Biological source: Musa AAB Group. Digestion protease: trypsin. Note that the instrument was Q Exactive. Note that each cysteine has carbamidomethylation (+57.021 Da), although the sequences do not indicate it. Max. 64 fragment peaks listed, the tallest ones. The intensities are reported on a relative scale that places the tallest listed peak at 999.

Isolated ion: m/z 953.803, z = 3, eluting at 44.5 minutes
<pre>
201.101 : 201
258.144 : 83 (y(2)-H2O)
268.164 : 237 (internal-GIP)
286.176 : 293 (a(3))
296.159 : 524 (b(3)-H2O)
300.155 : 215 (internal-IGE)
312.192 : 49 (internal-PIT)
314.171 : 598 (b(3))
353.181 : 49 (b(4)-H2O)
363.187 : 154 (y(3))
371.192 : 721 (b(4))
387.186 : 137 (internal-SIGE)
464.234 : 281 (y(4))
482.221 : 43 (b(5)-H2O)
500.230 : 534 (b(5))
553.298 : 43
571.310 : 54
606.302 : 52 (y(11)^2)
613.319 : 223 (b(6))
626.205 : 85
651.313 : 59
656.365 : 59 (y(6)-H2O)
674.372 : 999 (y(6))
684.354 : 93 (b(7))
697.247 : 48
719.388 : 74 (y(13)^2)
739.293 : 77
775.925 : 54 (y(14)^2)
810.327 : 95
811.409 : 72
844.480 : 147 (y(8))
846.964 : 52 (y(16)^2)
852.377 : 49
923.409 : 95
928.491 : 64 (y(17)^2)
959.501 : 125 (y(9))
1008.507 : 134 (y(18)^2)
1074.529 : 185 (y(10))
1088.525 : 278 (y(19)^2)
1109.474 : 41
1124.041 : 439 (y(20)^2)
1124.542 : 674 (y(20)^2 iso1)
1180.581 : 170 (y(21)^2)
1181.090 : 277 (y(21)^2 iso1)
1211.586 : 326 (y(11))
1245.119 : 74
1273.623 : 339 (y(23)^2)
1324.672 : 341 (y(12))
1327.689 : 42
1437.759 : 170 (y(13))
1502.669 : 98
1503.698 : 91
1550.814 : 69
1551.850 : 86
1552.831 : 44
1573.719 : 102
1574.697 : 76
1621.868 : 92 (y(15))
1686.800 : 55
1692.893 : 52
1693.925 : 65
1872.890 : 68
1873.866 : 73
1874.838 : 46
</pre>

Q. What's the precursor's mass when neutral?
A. The expression (m/z − 1.00728) × 3 evaluates to 2858.387 Da.

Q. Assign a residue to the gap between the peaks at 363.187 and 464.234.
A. Gap of 101.047 observed, consistent with residue mass 101.048 for threonine (T).

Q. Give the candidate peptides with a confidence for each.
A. [Acetyl]-ASIGELACCYAALILHDDGIPITSEK 0.99

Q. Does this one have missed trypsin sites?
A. No missed cleavages.

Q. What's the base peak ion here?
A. At m/z 674.372 the ion is y(6), which denotes the last 6 residues (PITSEK), charge 1+.

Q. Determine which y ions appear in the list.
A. y3, y4, y6, y8, y9, y10, y11, y12, y13, y14, y15, y16, y17, y18, y19, y20, y21 and y23.